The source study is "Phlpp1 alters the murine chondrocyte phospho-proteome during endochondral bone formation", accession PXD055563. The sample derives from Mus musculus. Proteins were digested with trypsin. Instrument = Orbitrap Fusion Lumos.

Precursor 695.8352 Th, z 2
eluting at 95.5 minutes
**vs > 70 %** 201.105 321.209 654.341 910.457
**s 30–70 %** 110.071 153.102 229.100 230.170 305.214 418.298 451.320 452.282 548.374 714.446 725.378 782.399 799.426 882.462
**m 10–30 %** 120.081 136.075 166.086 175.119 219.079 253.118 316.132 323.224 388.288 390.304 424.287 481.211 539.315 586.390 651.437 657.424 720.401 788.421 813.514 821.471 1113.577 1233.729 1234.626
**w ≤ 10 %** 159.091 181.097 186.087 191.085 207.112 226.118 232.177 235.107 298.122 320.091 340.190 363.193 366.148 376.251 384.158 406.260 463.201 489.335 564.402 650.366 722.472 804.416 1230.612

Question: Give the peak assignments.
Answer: y1 = 166.086; y2 = 253.118; y3 = 384.158; y4 = 481.211; b1 = 452.282; b2 = 539.315; b3 = 654.341; b4 = 725.378; b5 = 782.399; b6 = 910.457; y2-H2O = 235.107; y3-H2O = 366.148; y4-H2O = 463.201; a1 = 424.287; a6 = 882.462; int. PMS-H2O = 298.122; int. PMS = 316.132; immonium F = 120.081; whole tag = 305.214

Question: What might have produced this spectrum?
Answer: [TMTpro]-FSDAGQPMSF (confident)

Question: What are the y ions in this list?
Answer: y1, y2, y3 and y4.